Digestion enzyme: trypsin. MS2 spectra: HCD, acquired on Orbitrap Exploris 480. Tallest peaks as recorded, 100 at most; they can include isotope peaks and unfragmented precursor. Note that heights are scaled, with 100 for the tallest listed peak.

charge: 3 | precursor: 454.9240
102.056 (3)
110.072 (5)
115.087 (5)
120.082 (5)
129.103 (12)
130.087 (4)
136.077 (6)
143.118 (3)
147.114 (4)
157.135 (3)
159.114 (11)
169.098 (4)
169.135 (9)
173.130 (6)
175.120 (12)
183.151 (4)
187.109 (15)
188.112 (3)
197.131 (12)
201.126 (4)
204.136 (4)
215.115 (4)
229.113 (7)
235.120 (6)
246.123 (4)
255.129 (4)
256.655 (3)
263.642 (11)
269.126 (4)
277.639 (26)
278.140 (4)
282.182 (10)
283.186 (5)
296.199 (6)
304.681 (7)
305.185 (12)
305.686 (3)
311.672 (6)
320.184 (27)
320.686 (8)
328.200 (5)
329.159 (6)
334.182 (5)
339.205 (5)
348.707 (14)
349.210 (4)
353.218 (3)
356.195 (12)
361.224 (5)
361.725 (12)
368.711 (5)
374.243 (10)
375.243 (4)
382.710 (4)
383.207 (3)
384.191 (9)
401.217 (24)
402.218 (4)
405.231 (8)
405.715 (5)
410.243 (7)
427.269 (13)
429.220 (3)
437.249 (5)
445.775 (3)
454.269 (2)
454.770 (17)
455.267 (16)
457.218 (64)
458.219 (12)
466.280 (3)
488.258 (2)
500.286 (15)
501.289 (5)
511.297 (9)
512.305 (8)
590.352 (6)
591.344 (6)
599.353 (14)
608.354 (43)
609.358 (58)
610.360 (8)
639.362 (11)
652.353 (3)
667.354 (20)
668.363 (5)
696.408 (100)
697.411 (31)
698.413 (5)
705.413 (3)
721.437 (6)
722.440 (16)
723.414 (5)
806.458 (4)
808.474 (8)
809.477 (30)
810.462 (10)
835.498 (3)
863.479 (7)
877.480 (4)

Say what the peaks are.
y1 at 175.120, y3 at 401.217, y4 at 500.286, y5 at 599.353, y6 at 696.408, y6(2+) at 348.707, b3 at 329.159, b4 at 457.218, b4(2+) at 229.113, b5(2+) at 277.639, b6 at 667.354, b6(2+) at 334.182, b7(2+) at 382.710, b8 at 863.479, y3-18 at 383.207, y3-17 at 384.191, b5-17(2+) at 269.126, a4 at 429.220, a6 at 639.362, internal PVV at 296.199, internal QPL at 339.205, immonium E at 102.056, b5(2+) M+1 at 278.140, y6(2+) M+1 at 349.210, y3 M+1 at 402.218, b4 M+1 at 458.219, y4 M+1 at 501.289, b6 M+1 at 668.363, y6 M+1 at 697.411, y6 M+2 at 698.413

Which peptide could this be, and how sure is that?
DGRQPLPVVPER
Estimated probability: 99%
Other possibilities: none

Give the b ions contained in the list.
b3, b4, b5, b6, b7 and b8.